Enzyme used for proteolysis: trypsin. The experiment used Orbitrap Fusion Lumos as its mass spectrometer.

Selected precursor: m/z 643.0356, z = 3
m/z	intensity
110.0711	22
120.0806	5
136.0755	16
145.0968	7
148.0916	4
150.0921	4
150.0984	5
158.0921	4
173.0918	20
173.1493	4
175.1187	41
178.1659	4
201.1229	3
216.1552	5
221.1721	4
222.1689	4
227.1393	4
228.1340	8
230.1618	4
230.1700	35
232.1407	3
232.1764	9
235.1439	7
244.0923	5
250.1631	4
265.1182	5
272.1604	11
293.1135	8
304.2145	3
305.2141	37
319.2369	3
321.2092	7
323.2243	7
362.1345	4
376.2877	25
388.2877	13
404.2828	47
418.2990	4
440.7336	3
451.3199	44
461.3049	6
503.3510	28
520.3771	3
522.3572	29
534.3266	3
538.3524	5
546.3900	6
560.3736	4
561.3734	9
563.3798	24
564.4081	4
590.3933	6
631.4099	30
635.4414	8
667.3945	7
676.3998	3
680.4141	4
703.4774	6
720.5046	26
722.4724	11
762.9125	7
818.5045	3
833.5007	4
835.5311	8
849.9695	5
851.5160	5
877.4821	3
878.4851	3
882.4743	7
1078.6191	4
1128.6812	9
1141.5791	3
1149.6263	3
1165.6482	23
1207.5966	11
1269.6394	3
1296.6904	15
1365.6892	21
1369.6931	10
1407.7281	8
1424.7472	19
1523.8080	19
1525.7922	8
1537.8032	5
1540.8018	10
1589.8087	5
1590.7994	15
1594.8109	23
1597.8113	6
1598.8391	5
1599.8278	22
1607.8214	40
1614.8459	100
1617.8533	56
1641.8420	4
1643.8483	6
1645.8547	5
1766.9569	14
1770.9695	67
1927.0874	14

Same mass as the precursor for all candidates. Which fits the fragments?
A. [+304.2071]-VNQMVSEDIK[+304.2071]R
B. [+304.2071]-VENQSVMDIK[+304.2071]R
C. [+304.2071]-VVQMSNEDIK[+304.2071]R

Candidate C.

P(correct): 99%
Annotation: 158.09 (y1-NH3), 175.12 (y1), 304.21 (y2^2), 305.21 (cleaved tag), 376.29 (a1), 404.28 (b1), 503.35 (b2), 590.39 (y2-NH3), 631.41 (b3), 703.48 (y3-NH3), 720.50 (y3), 818.50 (y4-NH3), 835.53 (y4), 1078.62 (y6), 1165.65 (y7), 1207.60 (b8), 1296.69 (y8), 1407.73 (y9-NH3), 1424.75 (y9), 1523.81 (y10), 1927.09 (p)